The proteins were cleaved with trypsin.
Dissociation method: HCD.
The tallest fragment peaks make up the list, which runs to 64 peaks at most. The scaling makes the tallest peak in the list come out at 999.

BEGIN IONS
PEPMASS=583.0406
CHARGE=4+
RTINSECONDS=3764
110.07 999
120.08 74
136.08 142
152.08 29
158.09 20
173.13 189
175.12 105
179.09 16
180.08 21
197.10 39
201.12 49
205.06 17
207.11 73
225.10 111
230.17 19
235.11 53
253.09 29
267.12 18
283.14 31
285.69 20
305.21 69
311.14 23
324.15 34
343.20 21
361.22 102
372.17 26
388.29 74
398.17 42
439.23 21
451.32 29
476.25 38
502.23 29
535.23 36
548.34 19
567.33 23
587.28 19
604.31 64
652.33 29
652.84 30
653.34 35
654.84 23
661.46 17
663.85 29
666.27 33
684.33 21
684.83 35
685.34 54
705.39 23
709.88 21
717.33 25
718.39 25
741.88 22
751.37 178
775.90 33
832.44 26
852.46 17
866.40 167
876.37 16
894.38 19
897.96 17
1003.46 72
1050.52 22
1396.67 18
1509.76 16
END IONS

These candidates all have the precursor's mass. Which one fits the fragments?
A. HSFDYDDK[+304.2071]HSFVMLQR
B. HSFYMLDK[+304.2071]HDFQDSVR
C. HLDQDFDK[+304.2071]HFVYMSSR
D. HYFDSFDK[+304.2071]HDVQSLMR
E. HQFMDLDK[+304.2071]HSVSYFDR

Candidate B: HSFYMLDK[+304.2071]HDFQDSVR. Number of matched b and y ions: 4 for A, 19 for B, 2 for C, 1 for D and 1 for E.

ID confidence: 0.99
Marked peaks: 175.12 y1 +R, 361.22 y3 +SV, 476.25 y4 +D, 604.31 y5 +Q, 751.37 y6 +F, 866.40 y7 +D, 1003.46 y8 +H, 502.23 y8++, 718.39 y9++ +K[+304.2071], 775.90 y10++ +D, 832.44 y11++ +L, 897.96 y12++ +M, 653.34 y13+++ +Y, 225.10 b2 +HS, 372.17 b3 +F, 535.23 b4 +Y, 666.27 b5 +M, 894.38 b7 +LD, 663.85 b8++ +K[+304.2071], 158.09 y1-NH3, 587.28 y5-NH3, 876.37 b7-H2O, 654.84 b8-H2O++, 197.10 a2, 207.11 internal-SF-CO, 235.11 internal-SF, 253.09 internal-HD, 283.14 internal-FY-CO, 311.14 internal-FY, 398.17 internal-SFY, 548.34 internal-DK[+304.2071], 110.07 immonium H, 120.08 immonium F, 136.08 immonium Y, 305.21 intact tag